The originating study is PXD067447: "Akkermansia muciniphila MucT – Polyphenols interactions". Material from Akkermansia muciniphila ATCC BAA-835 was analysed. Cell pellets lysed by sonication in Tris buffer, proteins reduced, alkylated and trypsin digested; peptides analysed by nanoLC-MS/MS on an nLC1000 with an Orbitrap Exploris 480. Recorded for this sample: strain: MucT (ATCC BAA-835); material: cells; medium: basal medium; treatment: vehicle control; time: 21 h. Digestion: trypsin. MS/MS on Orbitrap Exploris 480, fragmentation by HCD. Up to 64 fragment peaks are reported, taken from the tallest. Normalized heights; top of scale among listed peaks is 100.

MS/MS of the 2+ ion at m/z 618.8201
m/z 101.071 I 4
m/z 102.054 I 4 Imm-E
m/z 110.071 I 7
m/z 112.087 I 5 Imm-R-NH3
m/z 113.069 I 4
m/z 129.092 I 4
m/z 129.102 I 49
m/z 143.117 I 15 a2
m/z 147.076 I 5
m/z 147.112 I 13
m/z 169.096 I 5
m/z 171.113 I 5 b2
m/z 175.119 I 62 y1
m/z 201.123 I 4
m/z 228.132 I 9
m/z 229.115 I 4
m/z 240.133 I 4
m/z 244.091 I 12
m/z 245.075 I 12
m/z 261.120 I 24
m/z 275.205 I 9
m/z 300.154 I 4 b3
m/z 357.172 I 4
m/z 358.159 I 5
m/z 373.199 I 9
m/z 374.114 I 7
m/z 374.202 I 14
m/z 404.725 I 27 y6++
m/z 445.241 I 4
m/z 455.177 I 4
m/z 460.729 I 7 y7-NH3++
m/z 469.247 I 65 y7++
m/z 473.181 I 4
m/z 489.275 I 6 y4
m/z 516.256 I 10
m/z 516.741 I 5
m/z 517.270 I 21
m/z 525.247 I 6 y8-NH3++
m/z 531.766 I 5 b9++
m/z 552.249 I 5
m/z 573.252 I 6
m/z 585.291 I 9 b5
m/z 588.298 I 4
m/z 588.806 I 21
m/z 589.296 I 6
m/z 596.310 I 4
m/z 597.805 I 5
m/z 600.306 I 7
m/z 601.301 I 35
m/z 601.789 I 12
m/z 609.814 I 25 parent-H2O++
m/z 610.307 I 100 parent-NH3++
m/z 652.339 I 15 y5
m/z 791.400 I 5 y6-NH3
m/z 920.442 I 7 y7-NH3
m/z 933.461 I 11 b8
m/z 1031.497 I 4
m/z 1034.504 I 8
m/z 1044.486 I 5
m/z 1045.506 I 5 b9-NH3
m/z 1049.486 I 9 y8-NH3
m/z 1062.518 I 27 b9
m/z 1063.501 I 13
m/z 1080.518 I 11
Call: GLEERYGKER
Estimated probability: 99%
Chemical formula: C52H85N17O18
Calculated monoisotopic mass: 1235.6258 Da
Backbone bonds with an ion: 7 of 9
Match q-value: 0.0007
Protein: DNA polymerase III subunit alpha (Amuc_0374, B2UNA1)
Residues: 327-336
Organism: Akkermansia muciniphila
Residues the ladder does not order: G1-L2, G7-K8